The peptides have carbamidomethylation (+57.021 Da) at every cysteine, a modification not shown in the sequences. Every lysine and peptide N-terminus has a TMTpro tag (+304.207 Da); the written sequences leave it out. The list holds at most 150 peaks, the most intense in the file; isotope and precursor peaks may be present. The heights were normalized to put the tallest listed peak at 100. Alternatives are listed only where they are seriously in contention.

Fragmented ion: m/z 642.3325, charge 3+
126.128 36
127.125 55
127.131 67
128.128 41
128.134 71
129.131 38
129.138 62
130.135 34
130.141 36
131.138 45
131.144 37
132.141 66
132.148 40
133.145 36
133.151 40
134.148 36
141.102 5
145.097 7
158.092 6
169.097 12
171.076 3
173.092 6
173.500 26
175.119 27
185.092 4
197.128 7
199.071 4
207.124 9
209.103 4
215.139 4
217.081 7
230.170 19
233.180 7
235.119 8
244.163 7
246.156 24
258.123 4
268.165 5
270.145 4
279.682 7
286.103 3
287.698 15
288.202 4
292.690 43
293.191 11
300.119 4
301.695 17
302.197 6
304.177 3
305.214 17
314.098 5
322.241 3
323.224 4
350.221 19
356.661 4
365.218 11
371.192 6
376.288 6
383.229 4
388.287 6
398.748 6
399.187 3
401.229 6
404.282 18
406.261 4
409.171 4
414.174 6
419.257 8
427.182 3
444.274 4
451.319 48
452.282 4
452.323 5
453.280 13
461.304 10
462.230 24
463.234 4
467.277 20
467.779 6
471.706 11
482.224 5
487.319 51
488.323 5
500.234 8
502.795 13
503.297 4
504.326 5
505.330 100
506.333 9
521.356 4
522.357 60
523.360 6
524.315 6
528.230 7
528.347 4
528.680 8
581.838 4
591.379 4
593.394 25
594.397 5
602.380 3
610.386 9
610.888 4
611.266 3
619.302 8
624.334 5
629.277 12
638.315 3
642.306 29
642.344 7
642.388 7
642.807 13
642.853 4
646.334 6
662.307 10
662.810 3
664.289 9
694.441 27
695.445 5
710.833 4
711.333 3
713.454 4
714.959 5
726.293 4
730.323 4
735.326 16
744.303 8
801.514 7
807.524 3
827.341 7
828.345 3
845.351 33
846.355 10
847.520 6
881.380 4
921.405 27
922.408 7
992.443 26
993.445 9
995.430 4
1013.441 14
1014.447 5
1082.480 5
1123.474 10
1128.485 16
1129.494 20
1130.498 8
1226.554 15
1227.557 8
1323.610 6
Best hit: VTPPPHAWASDSEAR
Estimated confidence: 99%
Alternatives: none
Mods: only the fixed ones | Molecular formula: C79[13C]7H130N22[15N]2O26 | Calculated monoisotopic mass: 1923.9764 Da | Mass error: -0.4 ppm | Backbone bonds with an ion: 12 of 14 | Precursor neutral mass: 1923.976 Da
Matched peaks:
505.330  b2
128.134  tag reporter
127.131  tag reporter
132.141  tag reporter
129.138  tag reporter
127.125  tag reporter
487.319  b2-H2O
131.138  tag reporter
128.128  tag reporter
132.148  tag reporter
133.151  tag reporter
129.131  tag reporter
131.144  tag reporter
130.141  tag reporter
134.148  tag reporter
133.145  tag reporter
126.128  tag reporter
130.135  tag reporter
175.119  y1
921.405  y8
992.443  y9
462.230  y4
246.156  y2
467.277  b6^2
1129.494  y10
404.282  b1
305.214  intact tag
735.326  y7
1226.554  y11
502.795  b7^2
662.307  y12^2
506.333  b2 13C
664.289  y6
993.445  y9 13C
1227.557  y11 13C
1130.498  y10 13C
922.408  y8 13C
158.092  y1-NH3
376.288  a1
467.779  b6^2 13C
1323.610  y12
488.323  b2-H2O 13C
710.833  y13^2
463.234  y4 13C
503.297  b7^2 13C
662.810  y12^2 13C
711.333  y13^2 13C
602.380  b3

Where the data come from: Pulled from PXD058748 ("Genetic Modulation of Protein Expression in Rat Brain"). The origin of the sample is Rattus norvegicus. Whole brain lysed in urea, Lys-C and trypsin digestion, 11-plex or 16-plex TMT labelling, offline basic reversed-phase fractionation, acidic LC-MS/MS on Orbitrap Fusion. Experimental condition: material: whole brain. Digestion of the proteins employed trypsin. Spectra from Orbitrap Fusion, fragmentation method HCD.